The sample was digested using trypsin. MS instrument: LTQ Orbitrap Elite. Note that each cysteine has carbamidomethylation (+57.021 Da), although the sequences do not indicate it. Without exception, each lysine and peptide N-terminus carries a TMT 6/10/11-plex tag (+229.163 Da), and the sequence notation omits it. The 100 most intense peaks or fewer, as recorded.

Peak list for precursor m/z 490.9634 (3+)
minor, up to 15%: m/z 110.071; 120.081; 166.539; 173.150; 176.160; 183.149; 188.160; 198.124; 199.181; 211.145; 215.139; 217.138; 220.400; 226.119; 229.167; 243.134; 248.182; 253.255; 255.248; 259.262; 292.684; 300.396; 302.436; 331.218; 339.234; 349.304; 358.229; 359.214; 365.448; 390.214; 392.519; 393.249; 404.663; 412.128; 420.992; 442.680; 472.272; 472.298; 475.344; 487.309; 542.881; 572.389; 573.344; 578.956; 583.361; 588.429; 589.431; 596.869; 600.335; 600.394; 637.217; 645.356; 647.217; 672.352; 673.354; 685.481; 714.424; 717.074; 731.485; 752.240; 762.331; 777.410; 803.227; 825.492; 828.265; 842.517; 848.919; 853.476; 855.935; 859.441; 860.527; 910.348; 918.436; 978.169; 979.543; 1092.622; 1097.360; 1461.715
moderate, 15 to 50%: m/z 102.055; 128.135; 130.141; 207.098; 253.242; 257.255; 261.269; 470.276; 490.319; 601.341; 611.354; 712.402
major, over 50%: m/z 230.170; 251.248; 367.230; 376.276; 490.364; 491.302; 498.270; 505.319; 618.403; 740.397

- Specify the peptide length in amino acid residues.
  It contains 8 residues.

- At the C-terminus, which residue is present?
  The residue is lysine (K).

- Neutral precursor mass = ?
  Using (m/z − 1.00728) × 3, the mass is 1469.868 Da.

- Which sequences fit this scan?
  HMIEILEK - very high

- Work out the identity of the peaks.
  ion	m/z
imm(E)	102.06
imm(H)	110.07
reporter ion	128.14
reporter ion	130.14
int(IE-CO)	215.14
tag ion	230.17
int(IE)	243.13
a1	339.23
b1	367.23
y1	376.28
a2	470.28
y6++	487.31
b2	498.27
y2	505.32
a3	583.36
y3-H2O	600.39
b3	611.35
y3	618.40
a4	712.40
y4	731.49
b4	740.40
a5	825.49
y5-H2O	842.52
b5	853.48
y5	860.53